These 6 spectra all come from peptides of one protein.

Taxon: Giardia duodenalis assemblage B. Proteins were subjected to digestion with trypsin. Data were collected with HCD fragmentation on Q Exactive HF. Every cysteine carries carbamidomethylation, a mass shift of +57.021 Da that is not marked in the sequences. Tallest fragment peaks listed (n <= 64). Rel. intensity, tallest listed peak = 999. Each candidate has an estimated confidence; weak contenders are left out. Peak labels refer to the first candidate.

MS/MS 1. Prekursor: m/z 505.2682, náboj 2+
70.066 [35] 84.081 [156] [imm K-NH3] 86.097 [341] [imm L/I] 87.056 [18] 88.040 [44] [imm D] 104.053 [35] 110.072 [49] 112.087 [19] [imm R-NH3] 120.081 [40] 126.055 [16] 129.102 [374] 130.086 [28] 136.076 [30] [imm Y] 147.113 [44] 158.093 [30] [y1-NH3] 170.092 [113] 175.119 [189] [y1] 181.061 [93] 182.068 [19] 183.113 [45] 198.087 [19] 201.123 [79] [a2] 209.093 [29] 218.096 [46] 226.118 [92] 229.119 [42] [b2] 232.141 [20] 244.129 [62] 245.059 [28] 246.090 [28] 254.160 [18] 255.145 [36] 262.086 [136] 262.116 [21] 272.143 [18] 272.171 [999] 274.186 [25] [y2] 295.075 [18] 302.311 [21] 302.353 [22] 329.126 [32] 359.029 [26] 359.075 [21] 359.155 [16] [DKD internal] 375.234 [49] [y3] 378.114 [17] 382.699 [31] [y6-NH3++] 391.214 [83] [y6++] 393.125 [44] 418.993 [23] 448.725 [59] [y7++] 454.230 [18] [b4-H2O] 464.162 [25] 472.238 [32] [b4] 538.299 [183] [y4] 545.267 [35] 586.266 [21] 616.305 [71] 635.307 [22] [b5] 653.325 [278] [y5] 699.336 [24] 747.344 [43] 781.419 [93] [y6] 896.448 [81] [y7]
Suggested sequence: LDKDYTVR (0.99)
Probable second peptide in the scan: NM[+15.9949]MAASDPR [z=2] - b2 262.086, y2 272.171, b3 393.125, b4 464.162, y5 545.267, y6 616.305, y7 747.344

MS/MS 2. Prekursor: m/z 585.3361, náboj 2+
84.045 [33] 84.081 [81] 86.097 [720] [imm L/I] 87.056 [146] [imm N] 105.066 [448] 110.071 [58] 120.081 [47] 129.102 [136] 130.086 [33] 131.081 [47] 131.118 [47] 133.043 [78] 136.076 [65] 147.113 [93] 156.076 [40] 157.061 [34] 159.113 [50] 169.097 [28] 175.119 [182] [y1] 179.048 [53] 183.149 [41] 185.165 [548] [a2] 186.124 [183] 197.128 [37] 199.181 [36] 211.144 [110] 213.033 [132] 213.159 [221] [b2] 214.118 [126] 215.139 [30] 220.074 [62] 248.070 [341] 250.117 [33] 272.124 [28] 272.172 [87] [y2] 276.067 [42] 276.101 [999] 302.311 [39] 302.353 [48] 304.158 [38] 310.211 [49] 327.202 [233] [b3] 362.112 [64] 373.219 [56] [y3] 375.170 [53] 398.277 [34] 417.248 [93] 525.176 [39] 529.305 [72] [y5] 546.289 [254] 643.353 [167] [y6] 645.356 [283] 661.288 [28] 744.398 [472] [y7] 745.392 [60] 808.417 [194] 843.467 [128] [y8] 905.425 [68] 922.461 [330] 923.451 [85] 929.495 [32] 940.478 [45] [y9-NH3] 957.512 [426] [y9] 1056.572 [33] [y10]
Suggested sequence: IVNVTNGVTPR (0.99)
Probable second peptide in the scan: SCNYVELER [z=2] - b2 248.070, b3 362.112, y3 417.248, b4 525.176, y4 546.289, y5 645.356, y6 808.417, y7 922.461

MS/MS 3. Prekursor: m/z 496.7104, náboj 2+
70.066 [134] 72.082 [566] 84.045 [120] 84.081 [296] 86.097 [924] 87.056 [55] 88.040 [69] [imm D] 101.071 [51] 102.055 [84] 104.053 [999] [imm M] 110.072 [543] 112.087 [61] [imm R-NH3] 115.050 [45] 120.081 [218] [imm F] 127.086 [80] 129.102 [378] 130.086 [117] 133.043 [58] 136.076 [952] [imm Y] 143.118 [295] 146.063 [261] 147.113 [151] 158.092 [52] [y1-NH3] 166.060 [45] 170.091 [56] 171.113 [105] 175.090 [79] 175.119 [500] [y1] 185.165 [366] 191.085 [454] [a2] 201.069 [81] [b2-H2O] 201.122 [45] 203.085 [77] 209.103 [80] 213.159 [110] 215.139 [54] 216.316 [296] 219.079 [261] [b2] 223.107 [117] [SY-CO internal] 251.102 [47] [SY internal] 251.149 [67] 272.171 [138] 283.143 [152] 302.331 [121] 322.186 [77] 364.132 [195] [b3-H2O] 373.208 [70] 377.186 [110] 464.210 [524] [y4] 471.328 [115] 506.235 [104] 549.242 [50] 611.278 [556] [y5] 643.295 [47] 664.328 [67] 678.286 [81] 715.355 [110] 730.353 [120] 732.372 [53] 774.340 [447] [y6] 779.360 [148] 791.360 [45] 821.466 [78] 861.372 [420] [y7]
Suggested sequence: MSYFSSDR (0.99)

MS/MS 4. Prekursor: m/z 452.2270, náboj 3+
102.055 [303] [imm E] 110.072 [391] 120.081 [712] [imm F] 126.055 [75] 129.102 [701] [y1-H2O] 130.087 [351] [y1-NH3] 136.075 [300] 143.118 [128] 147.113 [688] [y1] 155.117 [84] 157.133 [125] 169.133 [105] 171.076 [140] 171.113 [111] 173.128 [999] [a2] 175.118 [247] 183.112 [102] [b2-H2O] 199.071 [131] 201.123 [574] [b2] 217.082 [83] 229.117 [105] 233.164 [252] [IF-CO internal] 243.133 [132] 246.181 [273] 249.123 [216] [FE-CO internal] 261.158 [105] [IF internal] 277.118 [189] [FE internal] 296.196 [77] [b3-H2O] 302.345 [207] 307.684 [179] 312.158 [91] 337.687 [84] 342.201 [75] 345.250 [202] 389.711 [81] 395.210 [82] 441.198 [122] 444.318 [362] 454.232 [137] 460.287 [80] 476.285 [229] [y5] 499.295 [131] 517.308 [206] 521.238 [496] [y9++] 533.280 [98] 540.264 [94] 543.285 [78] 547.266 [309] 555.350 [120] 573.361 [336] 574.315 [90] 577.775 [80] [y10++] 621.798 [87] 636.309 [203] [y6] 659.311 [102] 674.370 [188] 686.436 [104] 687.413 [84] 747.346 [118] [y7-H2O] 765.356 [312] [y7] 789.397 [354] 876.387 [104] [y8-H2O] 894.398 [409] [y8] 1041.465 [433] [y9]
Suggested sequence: LSIFEECGGSKK (0.99)

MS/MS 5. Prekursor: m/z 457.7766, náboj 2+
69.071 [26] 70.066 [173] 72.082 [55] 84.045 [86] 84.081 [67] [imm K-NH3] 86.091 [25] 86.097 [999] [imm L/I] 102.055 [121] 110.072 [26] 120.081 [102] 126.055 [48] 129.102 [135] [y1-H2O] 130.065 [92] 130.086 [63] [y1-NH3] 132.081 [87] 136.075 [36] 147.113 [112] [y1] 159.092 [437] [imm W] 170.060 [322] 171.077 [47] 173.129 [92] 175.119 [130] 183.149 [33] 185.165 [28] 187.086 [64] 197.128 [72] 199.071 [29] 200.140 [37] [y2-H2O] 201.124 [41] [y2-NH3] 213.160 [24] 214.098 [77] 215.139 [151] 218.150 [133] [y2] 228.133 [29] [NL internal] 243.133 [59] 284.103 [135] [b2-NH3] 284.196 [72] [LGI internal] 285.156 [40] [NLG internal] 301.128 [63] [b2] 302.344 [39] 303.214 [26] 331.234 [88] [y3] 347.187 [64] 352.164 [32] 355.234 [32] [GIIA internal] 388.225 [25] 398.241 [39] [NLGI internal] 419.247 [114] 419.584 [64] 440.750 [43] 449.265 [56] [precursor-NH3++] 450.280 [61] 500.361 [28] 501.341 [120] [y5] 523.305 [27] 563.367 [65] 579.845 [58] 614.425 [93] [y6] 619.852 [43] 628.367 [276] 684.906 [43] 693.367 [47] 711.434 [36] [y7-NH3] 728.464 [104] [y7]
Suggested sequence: WNLGIIAK (0.99)

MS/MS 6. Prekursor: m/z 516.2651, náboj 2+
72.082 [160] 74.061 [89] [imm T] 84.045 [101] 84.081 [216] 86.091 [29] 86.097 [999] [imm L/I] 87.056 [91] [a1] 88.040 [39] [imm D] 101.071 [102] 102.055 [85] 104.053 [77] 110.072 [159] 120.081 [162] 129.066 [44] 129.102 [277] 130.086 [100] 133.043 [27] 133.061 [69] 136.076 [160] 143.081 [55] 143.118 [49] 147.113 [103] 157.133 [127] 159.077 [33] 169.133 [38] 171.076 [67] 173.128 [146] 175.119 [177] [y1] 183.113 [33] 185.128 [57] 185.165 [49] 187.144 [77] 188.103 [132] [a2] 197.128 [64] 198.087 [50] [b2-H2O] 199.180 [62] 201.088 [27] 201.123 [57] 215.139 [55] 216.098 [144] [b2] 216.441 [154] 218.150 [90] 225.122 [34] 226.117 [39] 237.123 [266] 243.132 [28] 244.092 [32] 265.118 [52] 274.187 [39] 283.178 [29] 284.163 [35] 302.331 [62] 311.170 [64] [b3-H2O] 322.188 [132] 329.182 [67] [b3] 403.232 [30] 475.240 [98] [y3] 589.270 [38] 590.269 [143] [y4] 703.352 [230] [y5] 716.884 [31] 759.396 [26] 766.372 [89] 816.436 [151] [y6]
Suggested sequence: NTLIDNWR (0.99)

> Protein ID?
Alpha-1,4 glucan phosphorylase (QR46_4370, A0A132NNJ3).

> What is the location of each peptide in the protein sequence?
NTLIDNWR (110-117), LDKDYTVR (245-252), WNLGIIAK (437-444), LSIFEECGGSKK (478-489), IVNVTNGVTPR (530-540), MSYFSSDR (883-890).

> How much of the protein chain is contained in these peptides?
Covered residues: 55/924 (6%).